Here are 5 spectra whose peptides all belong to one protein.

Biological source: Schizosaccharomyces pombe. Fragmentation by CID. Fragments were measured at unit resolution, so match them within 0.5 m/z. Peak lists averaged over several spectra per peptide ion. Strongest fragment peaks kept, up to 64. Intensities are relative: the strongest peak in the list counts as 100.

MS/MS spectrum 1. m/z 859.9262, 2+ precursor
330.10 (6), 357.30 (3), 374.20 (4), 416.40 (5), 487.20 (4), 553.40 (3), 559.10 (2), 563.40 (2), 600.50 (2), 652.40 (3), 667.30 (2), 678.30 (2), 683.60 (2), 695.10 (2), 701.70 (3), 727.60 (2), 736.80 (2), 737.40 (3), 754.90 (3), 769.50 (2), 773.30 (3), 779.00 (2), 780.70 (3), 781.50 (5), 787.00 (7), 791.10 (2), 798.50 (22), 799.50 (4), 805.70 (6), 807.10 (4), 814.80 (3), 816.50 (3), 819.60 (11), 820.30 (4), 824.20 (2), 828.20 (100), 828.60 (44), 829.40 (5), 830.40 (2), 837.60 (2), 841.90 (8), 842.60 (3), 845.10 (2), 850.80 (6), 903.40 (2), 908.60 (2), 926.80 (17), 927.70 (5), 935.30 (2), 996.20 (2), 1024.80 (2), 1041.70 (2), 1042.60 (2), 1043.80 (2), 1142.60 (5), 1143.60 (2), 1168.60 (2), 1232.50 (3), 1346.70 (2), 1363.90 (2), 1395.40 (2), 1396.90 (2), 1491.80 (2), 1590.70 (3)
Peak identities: 374.20 [y3] | 487.20 [y4] | 600.50 [y5] | 798.50 [y7] | 926.80 [y8] | 1041.70 [y9] | 1142.60 [y10] | 330.10 [b3] | 1232.50 [b11] | 781.50 [y7-NH3] | 908.60 [y8-H2O] | 1590.70 [y14-NH3] | 559.10 [b5-H2O] | 903.40 [b8-H2O] | 799.50 [y7 isotope] | 927.70 [y8 isotope] | 1143.60 [y10 isotope]
Possible sequences:
#1 E[Glu->pyro-Glu]AM[Oxidation]SC[Carbamidomethyl]TDKPTLINLK, 0.99

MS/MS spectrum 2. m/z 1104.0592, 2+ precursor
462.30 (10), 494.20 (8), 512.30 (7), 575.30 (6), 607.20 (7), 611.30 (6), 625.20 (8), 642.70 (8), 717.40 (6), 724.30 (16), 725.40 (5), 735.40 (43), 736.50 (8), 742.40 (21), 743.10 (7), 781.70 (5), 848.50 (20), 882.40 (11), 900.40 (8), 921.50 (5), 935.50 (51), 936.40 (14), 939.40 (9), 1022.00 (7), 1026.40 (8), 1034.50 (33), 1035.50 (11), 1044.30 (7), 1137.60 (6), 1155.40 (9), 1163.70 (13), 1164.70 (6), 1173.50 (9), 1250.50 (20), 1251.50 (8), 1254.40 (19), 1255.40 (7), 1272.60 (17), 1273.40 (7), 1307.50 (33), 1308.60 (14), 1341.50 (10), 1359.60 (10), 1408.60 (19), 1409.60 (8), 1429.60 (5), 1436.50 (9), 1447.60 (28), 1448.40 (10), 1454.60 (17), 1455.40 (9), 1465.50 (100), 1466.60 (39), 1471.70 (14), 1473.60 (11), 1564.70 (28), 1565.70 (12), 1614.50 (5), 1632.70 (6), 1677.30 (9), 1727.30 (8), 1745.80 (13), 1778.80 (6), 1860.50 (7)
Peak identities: 462.30 [y4] | 575.30 [y5] | 735.40 [y6] | 848.50 [y7] | 935.50 [y8] | 1034.50 [y9] | 1163.70 [y10] | 1250.50 [y11] | 1307.50 [y12] | 1408.60 [y13] | 1465.50 [y14] | 1564.70 [y15] | 1778.80 [y17] | 742.40 [b7] | 900.40 [b9] | 1044.30 [b11] | 1173.50 [b12] | 1272.60 [b13] | 1359.60 [b14] | 1632.70 [b16] | 1745.80 [b17] | 717.40 [y6-H2O] | 1447.60 [y14-H2O] | 512.30 [b5-H2O] | 625.20 [b6-H2O] | 724.30 [b7-H2O] | 882.40 [b9-H2O] | 939.40 [b10-H2O] | 1026.40 [b11-H2O] | 1155.40 [b12-H2O] | 1341.50 [b14-H2O] | 1454.60 [b15-H2O] | 725.40 [b7-H2O isotope] | 736.50 [y6 isotope] | 936.40 [y8 isotope] | 1035.50 [y9 isotope] | 1164.70 [y10 isotope] | 1251.50 [y11 isotope] | 1273.40 [b13 isotope] | 1308.60 [y12 isotope] | 1409.60 [y13 isotope] | 1448.40 [y14-H2O isotope] | 1455.40 [b15-H2O isotope] | 1466.60 [y14 isotope] | 1565.70 [y15 isotope]
Possible sequences:
#1 EADITLVGTGSEVSLC[Carbamidomethyl]IDTVK, 0.99

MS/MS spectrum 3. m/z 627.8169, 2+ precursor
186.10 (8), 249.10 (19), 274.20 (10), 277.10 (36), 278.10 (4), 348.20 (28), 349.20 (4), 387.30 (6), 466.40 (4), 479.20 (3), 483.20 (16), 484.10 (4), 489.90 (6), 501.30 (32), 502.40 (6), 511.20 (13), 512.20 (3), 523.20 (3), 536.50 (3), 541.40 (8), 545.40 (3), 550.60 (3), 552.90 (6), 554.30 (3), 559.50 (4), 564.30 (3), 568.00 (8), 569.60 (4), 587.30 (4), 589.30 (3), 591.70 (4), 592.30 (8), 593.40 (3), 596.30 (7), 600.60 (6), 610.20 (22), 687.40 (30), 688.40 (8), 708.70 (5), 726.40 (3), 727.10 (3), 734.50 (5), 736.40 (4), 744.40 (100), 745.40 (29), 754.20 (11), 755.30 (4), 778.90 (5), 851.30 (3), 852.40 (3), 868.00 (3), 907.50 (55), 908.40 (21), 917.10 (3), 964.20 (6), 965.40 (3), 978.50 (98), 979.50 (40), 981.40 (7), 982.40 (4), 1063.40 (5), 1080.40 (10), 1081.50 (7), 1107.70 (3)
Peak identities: 274.20 [y2] | 387.30 [y3] | 501.30 [y4] | 687.40 [y5] | 744.40 [y6] | 907.50 [y7] | 978.50 [y8] | 554.30 [y9++] | 277.10 [b2] | 348.20 [b3] | 511.20 [b4] | 754.20 [b6] | 981.40 [b8] | 1080.40 [b9] | 851.30 [b7-NH3] | 1063.40 [b9-NH3] | 249.10 [a2] | 483.20 [a4] | 502.40 [y4 isotope] | 512.20 [b4 isotope] | 688.40 [y5 isotope] | 745.40 [y6 isotope] | 755.30 [b6 isotope] | 908.40 [y7 isotope] | 979.50 [y8 isotope] | 982.40 [b8 isotope] | 1081.50 [b9 isotope]
Possible sequences:
#1 FEAYGWNIVR, 0.99

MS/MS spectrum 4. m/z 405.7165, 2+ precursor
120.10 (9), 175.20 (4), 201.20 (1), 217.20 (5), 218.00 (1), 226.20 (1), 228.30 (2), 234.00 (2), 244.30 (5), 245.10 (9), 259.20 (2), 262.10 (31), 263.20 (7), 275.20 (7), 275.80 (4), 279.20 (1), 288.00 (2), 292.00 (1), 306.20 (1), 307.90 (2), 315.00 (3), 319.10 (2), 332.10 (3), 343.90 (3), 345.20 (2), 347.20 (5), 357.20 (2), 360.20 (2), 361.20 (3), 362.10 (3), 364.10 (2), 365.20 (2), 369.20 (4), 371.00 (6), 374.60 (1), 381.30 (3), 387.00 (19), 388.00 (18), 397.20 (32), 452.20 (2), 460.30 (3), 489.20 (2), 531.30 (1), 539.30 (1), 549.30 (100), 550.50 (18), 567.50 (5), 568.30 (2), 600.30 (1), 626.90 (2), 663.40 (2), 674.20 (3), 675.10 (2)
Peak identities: 381.30 [y3] | 549.30 [y5] | 262.10 [b2] | 567.50 [b5] | 245.10 [b2-NH3] | 397.20 [precursor-H2O++]
Possible sequences:
#1 FNPAHPK, 0.98

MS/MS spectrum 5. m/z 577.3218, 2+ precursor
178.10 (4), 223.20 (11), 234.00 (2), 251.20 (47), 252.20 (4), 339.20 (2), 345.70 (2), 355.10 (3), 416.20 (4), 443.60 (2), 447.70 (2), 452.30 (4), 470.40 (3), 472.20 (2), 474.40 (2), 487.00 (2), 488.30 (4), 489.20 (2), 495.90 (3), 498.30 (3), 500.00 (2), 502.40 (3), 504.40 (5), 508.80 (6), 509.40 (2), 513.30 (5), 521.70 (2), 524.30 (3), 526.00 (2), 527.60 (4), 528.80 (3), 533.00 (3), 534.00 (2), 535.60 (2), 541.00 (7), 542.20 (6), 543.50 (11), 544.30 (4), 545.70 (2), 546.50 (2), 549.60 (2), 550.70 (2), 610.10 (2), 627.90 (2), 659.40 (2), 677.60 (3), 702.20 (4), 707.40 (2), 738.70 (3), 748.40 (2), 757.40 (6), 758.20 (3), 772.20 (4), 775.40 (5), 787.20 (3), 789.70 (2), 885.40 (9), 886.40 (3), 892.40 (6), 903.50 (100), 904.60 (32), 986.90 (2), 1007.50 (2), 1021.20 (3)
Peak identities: 416.20 [y4] | 707.40 [y6] | 903.50 [y8] | 452.30 [y8++] | 508.80 [y9++] | 251.20 [b2] | 892.40 [b8] | 1007.50 [b9] | 885.40 [y8-H2O] | 223.20 [a2] | 904.60 [y8 isotope]
Possible sequences:
#1 HLPVYKPGDK, 0.99

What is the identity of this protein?
Probable transketolase (SPBC2G5.05, Q9URM2).

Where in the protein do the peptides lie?
FNPAHPK (53-59), FEAYGWNIVR (212-221), EAMSCTDKPTLINLK (238-252), HLPVYKPGDK (349-358), EADITLVGTGSEVSLCIDTVK (557-577).

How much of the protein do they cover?
Together they cover 63 out of 685 residues (9%).